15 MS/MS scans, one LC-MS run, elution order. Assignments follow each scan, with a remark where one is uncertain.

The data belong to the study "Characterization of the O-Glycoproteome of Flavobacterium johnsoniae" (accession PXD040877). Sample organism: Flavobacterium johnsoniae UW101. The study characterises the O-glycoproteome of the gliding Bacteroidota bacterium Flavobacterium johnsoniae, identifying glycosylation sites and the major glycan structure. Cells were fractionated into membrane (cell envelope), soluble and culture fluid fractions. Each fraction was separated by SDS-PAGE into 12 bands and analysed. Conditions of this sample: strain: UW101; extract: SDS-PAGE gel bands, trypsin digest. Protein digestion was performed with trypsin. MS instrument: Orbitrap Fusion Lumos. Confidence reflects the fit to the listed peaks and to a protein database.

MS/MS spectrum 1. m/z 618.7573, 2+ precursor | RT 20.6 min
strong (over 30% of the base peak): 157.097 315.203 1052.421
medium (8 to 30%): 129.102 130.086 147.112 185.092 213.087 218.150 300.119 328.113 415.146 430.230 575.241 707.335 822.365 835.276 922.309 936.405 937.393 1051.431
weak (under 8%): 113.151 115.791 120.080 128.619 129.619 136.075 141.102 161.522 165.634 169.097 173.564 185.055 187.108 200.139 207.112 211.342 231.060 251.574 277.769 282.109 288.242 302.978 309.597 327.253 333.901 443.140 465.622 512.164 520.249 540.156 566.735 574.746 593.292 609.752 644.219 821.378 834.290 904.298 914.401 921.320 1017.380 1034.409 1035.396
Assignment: SPDDN[+0.9840]NYDPAK (very likely, 95%)
Elemental formula: C51H73N13O23
Theoretical neutral mass: 1235.4942 Da
Precursor mass error: +4.7 ppm
Organism: Flavobacterium johnsoniae
Neutral mass: 1235.500 Da
Residues the ladder does not order: none
Peak annotations: 129.102: y1-H2O; 130.086: y1-NH3; 136.075: Y immonium; 141.102: int PA-CO; 147.112: y1; 157.097: a2; 169.097: int PA; 185.092: b2; 200.139: y2-H2O; 213.087: int PD; 218.150: y2; 231.060: int DD; 282.109: b3-H2O; 300.119: b3; 315.203: y3; 328.113: int PDD; 415.146: b4; 430.230: y4; 443.140: int PDDN[+0.9840]; 512.164: b5-H2O; 575.241: y10²⁺; 593.292: y5; 609.752: parent-H2O²⁺; 644.219: b6; 707.335: y6; 822.365: y7; 904.298: b8-H2O; 922.309: b8; 937.393: y8; 1034.409: y9-H2O; 1035.396: y9-NH3; 1052.421: y9

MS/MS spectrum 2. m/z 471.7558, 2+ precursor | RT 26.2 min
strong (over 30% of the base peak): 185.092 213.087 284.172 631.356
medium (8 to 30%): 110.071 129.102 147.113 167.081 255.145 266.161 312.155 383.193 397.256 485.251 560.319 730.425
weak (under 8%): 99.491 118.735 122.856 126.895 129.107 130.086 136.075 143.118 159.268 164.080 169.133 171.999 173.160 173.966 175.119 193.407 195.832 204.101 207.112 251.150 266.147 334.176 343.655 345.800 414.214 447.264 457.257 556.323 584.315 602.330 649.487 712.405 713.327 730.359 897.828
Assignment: [+26.0157]-DAVAYLHK (very likely, 85%) or anything else (long shot, 15%)
Theoretical neutral mass: 941.4971 Da
Precursor mass error: -0.0 ppm
Neutral mass: 941.497 Da
Residues the ladder does not order: D1-A2
Peak annotations: 110.071: H immonium; 129.102: y1-H2O; 130.086: y1-NH3; 136.075: Y immonium; 147.113: y1; 185.092: a2; 213.087: b2; 251.150: int LH; 266.161: y2-H2O; 284.172: y2; 312.155: b3; 334.176: int VAY; 383.193: b4; 397.256: y3; 414.214: int YLH; 447.264: int VAYL; 485.251: int AYLH; 560.319: y4; 631.356: y5; 730.425: y6

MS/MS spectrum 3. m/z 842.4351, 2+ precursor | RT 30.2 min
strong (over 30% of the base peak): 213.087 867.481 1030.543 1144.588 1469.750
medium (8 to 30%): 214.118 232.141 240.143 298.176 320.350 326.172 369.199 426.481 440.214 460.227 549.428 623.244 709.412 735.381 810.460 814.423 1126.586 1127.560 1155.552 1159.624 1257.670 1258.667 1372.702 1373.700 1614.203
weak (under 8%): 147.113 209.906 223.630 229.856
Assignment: VNPDINYGTGGLLHGR picked at isotope +1 (near certain, 99%)
Elemental formula: C73H115N23O23
Theoretical neutral mass: 1681.8536 Da
Organism: Flavobacterium johnsoniae
Neutral mass: 1682.856 Da (M+1 peak)
Residues the ladder does not order: V1-N2, G10-L13, G15-R16
Peak annotations: 213.087: int PD; 214.118: b2; 232.141: y2; 326.172: int PDI; 369.199: y3; 440.214: int NPDI; 709.412: y7; 735.381: y14²⁺; 810.460: y8; 867.481: y9; 1030.543: y10; 1126.586: y11-H2O; 1127.560: y11-NH3; 1144.588: y11; 1257.670: y12; 1258.667: y12 13C; 1372.702: y13; 1373.700: y13 13C; 1469.750: y14

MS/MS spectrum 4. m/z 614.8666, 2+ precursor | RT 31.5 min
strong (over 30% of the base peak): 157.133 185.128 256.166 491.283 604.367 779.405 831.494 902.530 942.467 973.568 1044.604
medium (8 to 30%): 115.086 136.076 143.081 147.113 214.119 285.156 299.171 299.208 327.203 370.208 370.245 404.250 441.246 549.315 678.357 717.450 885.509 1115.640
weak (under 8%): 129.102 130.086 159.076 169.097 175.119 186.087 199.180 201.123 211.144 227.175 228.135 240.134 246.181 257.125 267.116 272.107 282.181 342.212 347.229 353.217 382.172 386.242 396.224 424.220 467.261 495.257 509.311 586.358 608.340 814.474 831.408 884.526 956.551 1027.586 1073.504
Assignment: LAAAANLISGTVK (near certain, 99%)
Elemental formula: C54H97N15O17
Theoretical neutral mass: 1227.7187 Da
Precursor mass error: -0.0 ppm
Organism: Flavobacterium johnsoniae
Neutral mass: 1227.719 Da
Cleavage: one end was not made by the enzyme
Residues the ladder does not order: none
Peak annotations: 115.086: int AA-CO; 129.102: y1-H2O; 130.086: y1-NH3; 143.081: int AA; 147.113: y1; 157.133: a2; 159.076: int GT; 185.128: b2; 186.087: int AN; 199.180: int LI-CO; 201.123: int IS; 214.119: int AAA; 227.175: int LI; 228.135: int NL; 246.181: y2; 256.166: b3; 257.125: int AAN; 285.156: int AAAA; 299.171: int ANL; 299.208: a4; 327.203: b4; 347.229: y3; 370.208: int AANL; 386.242: y4-H2O; 404.250: y4; 491.283: y5; 495.257: b6-NH3; 549.315: y12-H2O²⁺; 586.358: y6-H2O; 604.367: y6; 608.340: b7-NH3; 717.450: y7; 814.474: y8-NH3; 831.494: y8; 884.526: y9-H2O; 885.509: y9-NH3; 902.530: y9; 973.568: y10; 1027.586: y11-NH3; 1044.604: y11; 1115.640: y12

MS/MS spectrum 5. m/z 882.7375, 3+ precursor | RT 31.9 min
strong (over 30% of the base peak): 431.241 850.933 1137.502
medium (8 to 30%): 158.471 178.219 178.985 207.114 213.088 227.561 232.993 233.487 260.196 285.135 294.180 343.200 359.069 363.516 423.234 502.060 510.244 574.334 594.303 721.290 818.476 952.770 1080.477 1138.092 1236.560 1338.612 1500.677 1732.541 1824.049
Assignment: VKDM[+15.9949]PDVGGMVYTVGNEQDYHFK picked at isotope +1 (toss-up, 45%) or VKDMPDVGGM[+15.9949]VYTVGNEQDYHFK picked at isotope +1 (toss-up, 40%) or anything else (long shot, 15%)
Organism: Flavobacterium johnsoniae
Neutral mass: 2645.191 Da (M+1 peak)
Peak annotations for the leading candidate: 294.180: y2; 343.200: b3; 431.241: y3; 594.303: y4; 1080.477: y8; 1137.502: y9; 1236.560: y10; 1500.677: y12

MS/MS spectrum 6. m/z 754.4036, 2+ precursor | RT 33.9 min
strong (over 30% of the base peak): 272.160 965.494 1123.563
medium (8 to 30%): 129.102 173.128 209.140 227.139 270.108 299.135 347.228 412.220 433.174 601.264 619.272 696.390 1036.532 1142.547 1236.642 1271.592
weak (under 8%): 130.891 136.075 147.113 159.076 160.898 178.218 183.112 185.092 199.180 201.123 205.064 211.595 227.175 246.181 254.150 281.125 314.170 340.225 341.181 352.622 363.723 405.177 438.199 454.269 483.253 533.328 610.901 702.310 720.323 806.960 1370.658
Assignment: SAIISAPGDYSVTVK (near certain, 99%)
Elemental formula: C67H110N16O23
Theoretical neutral mass: 1506.7930 Da
Precursor mass error: -0.2 ppm
Organism: Flavobacterium johnsoniae
Neutral mass: 1506.793 Da
Cleavage: one end was not made by the enzyme
Residues the ladder does not order: S1-A2, P7-D9, S11-V12
Peak annotations: 129.102: y1-H2O; 136.075: Y immonium; 147.113: y1; 159.076: b2; 173.128: int IS-CO; 183.112: int IS-H2O; 199.180: int II-CO; 201.123: int IS; 227.175: int II; 246.181: y2; 254.150: b3-H2O; 270.108: int PGD; 272.160: b3; 347.228: y3; 433.174: int PGDY; 454.269: b5-H2O; 483.253: y9²⁺; 533.328: y5; 619.272: int PGDYSV; 696.390: y6; 965.494: y9; 1036.532: y10; 1123.563: y11; 1236.642: y12

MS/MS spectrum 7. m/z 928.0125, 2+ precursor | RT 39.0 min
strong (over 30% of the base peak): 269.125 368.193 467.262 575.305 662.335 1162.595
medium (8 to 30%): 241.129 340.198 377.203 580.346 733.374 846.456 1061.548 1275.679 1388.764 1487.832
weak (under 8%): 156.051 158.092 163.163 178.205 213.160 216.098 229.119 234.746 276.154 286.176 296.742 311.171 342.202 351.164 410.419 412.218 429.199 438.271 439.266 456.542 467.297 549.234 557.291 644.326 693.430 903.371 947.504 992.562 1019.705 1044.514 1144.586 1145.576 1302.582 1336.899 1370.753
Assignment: [+26.0157]-GGQVVLLTNTLASPTTEK (very likely, 90%)
Theoretical neutral mass: 1854.0098 Da
Precursor mass error: +0.3 ppm
Organism: Flavobacterium johnsoniae
Neutral mass: 1854.010 Da
Residues the ladder does not order: G1-Q3, P14-T15, E17-K18
Peak annotations: 213.160: int VL; 216.098: int TN; 241.129: a3; 269.125: b3; 276.154: y2; 286.176: int TLA; 340.198: a4; 351.164: b4-NH3; 368.193: b4; 377.203: y3; 429.199: int PTTE; 439.266: a5; 467.262: b5; 557.291: y5-H2O; 575.305: y5; 580.346: b6; 644.326: y6-H2O; 662.335: y6; 693.430: b7; 733.374: y7; 846.456: y8; 947.504: y9; 1044.514: y10-NH3; 1061.548: y10; 1144.586: y11-H2O; 1145.576: y11-NH3; 1162.595: y11; 1275.679: y12; 1370.753: y13-H2O; 1388.764: y13; 1487.832: y14

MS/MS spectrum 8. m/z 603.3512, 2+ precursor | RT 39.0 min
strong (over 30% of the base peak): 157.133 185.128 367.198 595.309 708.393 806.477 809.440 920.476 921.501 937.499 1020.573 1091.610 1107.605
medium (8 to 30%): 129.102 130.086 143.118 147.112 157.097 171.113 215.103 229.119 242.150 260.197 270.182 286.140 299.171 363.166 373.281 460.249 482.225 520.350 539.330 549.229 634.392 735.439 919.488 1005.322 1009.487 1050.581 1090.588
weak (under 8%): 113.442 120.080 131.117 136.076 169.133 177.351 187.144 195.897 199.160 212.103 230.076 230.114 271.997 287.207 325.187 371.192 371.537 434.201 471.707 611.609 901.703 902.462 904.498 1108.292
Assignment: IAVDATNFILK picked at isotope +1 (near certain, 99%)
Elemental formula: C56H93N13O16
Theoretical neutral mass: 1203.6863 Da
Organism: Flavobacterium johnsoniae
Neutral mass: 1204.688 Da (M+1 peak)
Residues the ladder does not order: none
Peak annotations: 120.080: F immonium; 129.102: y1-H2O; 130.086: y1-NH3; 147.112: y1; 157.133: a2; 185.128: b2; 260.197: y2; 286.140: int AVD; 363.166: int TNF; 373.281: y3; 434.201: int ATNF; 520.350: y4; 634.392: y5; 735.439: y6; 806.477: y7; 921.501: y8; 1020.573: y9; 1091.610: y10

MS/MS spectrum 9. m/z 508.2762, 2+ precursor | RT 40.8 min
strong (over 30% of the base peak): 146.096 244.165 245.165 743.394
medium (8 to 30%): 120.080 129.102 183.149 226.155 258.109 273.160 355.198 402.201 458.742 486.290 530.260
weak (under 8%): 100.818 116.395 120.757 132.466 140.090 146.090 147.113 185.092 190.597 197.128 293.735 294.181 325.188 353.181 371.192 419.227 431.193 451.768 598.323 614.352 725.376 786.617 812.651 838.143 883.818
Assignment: [+26.0157]-VFEQLEPK (very likely, 85%) or anything else (long shot, 15%)
Theoretical neutral mass: 1014.5386 Da
Precursor mass error: -0.7 ppm
Organism: Flavobacterium johnsoniae
Neutral mass: 1014.538 Da
Residues the ladder does not order: V1-F2, L5-E6
Peak annotations: 120.080: F immonium; 129.102: y1-H2O; 147.113: y1; 226.155: y2-H2O; 244.165: y2; 245.165: a2; 258.109: int EQ; 273.160: b2; 353.181: int EQL-H2O; 355.198: y3-H2O; 371.192: int EQL; 402.201: b3; 486.290: y4; 530.260: b4; 614.352: y5; 725.376: y6-H2O; 743.394: y6

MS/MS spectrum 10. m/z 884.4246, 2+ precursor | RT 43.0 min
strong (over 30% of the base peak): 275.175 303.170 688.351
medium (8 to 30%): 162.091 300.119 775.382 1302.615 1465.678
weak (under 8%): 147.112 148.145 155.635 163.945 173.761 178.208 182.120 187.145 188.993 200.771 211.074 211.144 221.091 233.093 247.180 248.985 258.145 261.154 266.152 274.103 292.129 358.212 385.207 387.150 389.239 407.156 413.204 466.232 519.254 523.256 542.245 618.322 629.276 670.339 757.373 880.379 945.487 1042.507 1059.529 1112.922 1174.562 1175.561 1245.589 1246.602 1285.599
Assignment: [+26.0157]-YLYGADNGLSPSDIEK (very likely, 85%) or anything else (long shot, 15%)
Theoretical neutral mass: 1766.8363 Da
Precursor mass error: -0.9 ppm
Organism: Flavobacterium johnsoniae
Neutral mass: 1766.835 Da
Residues the ladder does not order: Y1-L2, P11-D13, I14-E15
Peak annotations: 147.112: y1; 162.091: a1; 221.091: int YG; 258.145: y2-H2O; 275.175: a2; 292.129: int YGA; 300.119: int PSD; 303.170: b2; 385.207: int LSPS; 387.150: int SPSD; 389.239: y3; 407.156: int YGAD; 413.204: int PSDI; 466.232: b3; 523.256: b4; 542.245: int PSDIE; 670.339: y6-H2O; 688.351: y6; 757.373: y7-H2O; 775.382: y7; 880.379: b8; 945.487: y9; 1042.507: y10-NH3; 1059.529: y10; 1174.562: y11; 1245.589: y12; 1246.602: y12 13C; 1285.599: y13-NH3; 1302.615: y13; 1465.678: y14

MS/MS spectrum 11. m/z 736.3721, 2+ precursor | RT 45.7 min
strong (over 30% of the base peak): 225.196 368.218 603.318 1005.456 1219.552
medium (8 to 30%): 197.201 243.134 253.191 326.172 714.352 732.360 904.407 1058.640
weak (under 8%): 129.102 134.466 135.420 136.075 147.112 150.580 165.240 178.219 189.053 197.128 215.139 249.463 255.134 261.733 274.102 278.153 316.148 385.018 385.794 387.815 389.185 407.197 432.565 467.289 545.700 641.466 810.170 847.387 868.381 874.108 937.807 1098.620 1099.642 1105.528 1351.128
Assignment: [+26.0157]-IIDVTGDEPVEMK (very likely, 85%) or anything else (long shot, 15%)
Theoretical neutral mass: 1470.7276 Da
Precursor mass error: +1.4 ppm
Organism: Flavobacterium johnsoniae
Neutral mass: 1470.730 Da
Residues the ladder does not order: I1-I2, P9-V10
Peak annotations: 129.102: y1-H2O; 147.112: y1; 197.128: int PV; 225.196: a2; 253.191: b2; 274.102: int TGD; 278.153: y2; 316.148: int DVT; 326.172: int EPV; 368.218: b3; 389.185: y3-H2O; 407.197: y3; 467.289: b4; 603.318: y5; 714.352: y6-H2O; 732.360: y6; 847.387: y7; 904.407: y8; 1005.456: y9; 1219.552: y11

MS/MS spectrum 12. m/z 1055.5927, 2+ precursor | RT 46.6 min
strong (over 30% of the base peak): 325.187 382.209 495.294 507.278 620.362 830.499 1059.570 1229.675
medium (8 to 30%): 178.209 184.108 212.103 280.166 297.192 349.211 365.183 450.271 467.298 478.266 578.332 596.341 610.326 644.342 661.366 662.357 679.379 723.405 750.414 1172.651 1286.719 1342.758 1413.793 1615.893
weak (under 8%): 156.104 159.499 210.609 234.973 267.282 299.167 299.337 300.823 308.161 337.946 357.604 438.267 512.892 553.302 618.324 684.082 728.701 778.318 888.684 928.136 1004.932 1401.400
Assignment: [+26.0157]-QGLGITTAIGIGGDPIIGTTTK (very likely, 90%)
Theoretical neutral mass: 2109.1681 Da
Precursor mass error: +1.3 ppm
Organism: Flavobacterium johnsoniae
Neutral mass: 2109.171 Da
Residues the ladder does not order: Q1-G2, G12-D14, P15-I16, G18-T19, T20-K22
Peak annotations: 184.108: a2; 212.103: b2; 297.192: a3; 308.161: b3-NH3; 325.187: b3; 349.211: y3; 365.183: b4-NH3; 382.209: b4; 467.298: a5; 478.266: b5-NH3; 495.294: b5; 507.278: y5; 578.332: b6-H2O; 596.341: b6; 620.362: y6; 679.379: b7-H2O; 750.414: b8-H2O; 830.499: y8; 1059.570: y11; 1172.651: y12; 1229.675: y13; 1342.758: y14; 1413.793: y15; 1615.893: y17

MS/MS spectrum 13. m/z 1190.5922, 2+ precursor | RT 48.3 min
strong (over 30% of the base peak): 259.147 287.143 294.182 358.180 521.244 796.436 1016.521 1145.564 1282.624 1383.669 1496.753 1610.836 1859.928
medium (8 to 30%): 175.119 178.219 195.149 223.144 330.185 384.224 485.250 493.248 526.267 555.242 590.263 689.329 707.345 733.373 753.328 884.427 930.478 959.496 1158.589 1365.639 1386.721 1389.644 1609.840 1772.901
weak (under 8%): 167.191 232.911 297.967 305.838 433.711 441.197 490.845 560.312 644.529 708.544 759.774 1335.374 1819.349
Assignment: [+26.0157]-M[+15.9949]LAYSYILTHEGYPTIFYR (very likely, 85%) or anything else (long shot, 15%)
Theoretical neutral mass: 2379.1609 Da
Precursor mass error: +3.7 ppm
Organism: Flavobacterium johnsoniae
Neutral mass: 2379.170 Da
Residues the ladder does not order: M1-L2, P14-I16, F17-Y18
Peak annotations: 175.119: y1; 223.144: b2-CH4SO; 259.147: a2; 287.143: b2; 294.182: b3-CH4SO; 330.185: a3; 358.180: b3; 485.250: y3; 493.248: a4; 521.244: b4; 590.263: b5-H2O; 707.345: b6-CH4SO; 753.328: b6-H2O; 796.436: y6; 884.427: b7; 930.478: y15²⁺; 959.496: y7; 1016.521: y8; 1145.564: y9; 1158.589: parent-CH4SO²⁺; 1282.624: y10; 1383.669: y11; 1496.753: y12; 1609.840: y13; 1610.836: y13 13C; 1772.901: y14; 1859.928: y15

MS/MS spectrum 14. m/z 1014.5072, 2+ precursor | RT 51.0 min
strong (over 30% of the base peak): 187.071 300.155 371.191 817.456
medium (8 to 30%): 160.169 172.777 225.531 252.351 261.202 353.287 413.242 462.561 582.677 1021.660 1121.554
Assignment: DALLAFYNSTN[+0.9840]GSNWLLK (toss-up, 55%) or DALLAFYN[+0.9840]STNGSNWLLK (long shot, 5%) or anything else (toss-up, 40%)
Neutral mass: 2027.000 Da
Peak annotations for the leading candidate: 187.071: b2; 300.155: b3; 413.242: b4; 817.456: y7

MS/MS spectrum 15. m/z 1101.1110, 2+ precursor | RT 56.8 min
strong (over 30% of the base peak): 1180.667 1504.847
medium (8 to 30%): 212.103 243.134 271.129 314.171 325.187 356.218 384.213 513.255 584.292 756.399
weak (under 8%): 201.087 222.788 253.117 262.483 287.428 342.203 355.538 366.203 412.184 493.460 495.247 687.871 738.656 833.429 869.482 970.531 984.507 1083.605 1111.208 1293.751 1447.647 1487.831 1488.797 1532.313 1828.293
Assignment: [+42.0106]-DLIEAIPNLPITLPANELGR (very likely, 85%) or anything else (long shot, 15%)
Elemental formula: C99H165N25O31
Theoretical neutral mass: 2200.2103 Da
Precursor mass error: -1.3 ppm
Organism: Flavobacterium johnsoniae
Neutral mass: 2200.207 Da
Residues the ladder does not order: D1-L2, P7-N8, P14-R20
Peak annotations: 201.087: int EA; 212.103: int PN; 243.134: a2; 253.117: b2-H2O; 271.129: b2; 314.171: int IEA; 325.187: int IPN; 356.218: a3; 366.203: b3-H2O; 384.213: b3; 412.184: int PANE; 495.247: b4-H2O; 513.255: b4; 584.292: b5; 756.399: y7; 869.482: y8; 970.531: y9; 1083.605: y10; 1180.667: y11; 1293.751: y12; 1487.831: y14-NH3; 1504.847: y14